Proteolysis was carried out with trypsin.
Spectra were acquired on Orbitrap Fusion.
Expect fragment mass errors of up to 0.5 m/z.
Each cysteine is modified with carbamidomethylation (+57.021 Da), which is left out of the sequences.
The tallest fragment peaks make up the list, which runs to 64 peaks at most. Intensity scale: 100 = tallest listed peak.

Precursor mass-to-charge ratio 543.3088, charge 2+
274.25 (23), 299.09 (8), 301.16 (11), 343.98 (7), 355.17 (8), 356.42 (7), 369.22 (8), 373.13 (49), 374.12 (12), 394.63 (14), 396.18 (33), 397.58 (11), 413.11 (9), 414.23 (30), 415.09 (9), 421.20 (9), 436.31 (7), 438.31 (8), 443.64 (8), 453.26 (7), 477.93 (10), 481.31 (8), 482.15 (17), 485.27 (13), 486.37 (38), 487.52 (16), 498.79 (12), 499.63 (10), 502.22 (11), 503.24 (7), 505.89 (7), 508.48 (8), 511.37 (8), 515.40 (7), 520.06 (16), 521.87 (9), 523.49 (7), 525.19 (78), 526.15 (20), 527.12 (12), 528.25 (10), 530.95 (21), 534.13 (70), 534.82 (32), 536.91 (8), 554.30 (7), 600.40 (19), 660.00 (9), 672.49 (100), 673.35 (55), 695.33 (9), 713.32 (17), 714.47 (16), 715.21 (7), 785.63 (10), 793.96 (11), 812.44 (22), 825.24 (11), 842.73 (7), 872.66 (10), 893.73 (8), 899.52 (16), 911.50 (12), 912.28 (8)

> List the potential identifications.
#1 ADGGLWLVVR: 0.99

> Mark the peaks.
274.25 y2+, 373.13 y3+, 486.37 y4+, 672.49 y5+, 785.63 y6+, 899.52 y8+, 301.16 b4+, 414.23 b5+, 600.40 b6+, 713.32 b7+, 812.44 b8+, 911.50 b9+, 396.18 b5-H2O+, 695.33 b7-H2O+, 534.13 precursor-H2O++, 374.12 y3+ 13C, 415.09 b5+ 13C, 487.52 y4+ 13C, 673.35 y5+ 13C

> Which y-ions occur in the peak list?
y2, y3, y4, y5, y6 and y8.

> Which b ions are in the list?
b4, b5, b6, b7, b8 and b9.

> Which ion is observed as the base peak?
Peak at m/z 672.49, assigned y5+: the last 5 residues (WLVVR), charge 1+.